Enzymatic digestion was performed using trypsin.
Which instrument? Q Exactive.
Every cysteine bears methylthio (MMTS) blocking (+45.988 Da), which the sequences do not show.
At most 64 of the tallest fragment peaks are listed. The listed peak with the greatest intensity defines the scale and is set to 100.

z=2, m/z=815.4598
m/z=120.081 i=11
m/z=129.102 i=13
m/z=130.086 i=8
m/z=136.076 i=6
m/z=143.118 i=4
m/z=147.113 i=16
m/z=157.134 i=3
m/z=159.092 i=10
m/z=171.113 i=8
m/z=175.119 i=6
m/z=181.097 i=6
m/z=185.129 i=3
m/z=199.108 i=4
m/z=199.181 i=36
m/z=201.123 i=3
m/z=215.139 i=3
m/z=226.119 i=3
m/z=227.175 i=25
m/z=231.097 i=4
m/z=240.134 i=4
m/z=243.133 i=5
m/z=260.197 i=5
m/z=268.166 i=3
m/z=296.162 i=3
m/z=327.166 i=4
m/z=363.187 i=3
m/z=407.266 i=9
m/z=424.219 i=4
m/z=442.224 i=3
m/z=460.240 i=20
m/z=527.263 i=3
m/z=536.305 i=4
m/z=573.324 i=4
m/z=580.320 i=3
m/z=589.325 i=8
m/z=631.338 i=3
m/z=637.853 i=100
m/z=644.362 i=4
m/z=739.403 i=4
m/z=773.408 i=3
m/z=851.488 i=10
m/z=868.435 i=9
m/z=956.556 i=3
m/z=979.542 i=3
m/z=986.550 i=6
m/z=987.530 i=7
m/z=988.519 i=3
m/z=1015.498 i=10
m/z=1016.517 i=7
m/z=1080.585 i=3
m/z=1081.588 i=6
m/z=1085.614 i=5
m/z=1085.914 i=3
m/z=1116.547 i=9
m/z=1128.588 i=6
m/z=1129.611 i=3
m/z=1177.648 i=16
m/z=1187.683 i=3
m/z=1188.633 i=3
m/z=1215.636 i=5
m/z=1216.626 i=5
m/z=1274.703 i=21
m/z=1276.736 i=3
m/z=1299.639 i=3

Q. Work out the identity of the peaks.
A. y1 +K at 147.113 | y2 +I at 260.197 | y3 +F at 407.266 | y4 +E at 536.305 | y7 +TTL at 851.488 | y8 +Q at 979.542 | y9 +T at 1080.585 | y10 +P at 1177.648 | y10^2 at 589.325 | y11 +P at 1274.703 | y11^2 at 637.853 | b2 +LL at 227.175 | y1-18 at 129.102 | y1-17 at 130.086 | y10-18^2 at 580.320 | a2 at 199.181 | internal PT-28 at 171.113 | internal PT-18 at 181.097 | internal PT at 199.108 | internal TL at 215.139 | internal LE at 243.133 | internal PPT at 296.162 | internal PTQ at 327.166 | internal PPTQ at 424.219 | Imm-F at 120.081

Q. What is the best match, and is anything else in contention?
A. LLEPPTQTTLEFIK (firm, 99%)

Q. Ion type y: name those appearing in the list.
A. y1, y2, y3, y4, y7, y8, y9, y10 and y11.

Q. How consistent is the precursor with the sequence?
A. The m/z calculates to 815.4585, so the error is +1.5 ppm.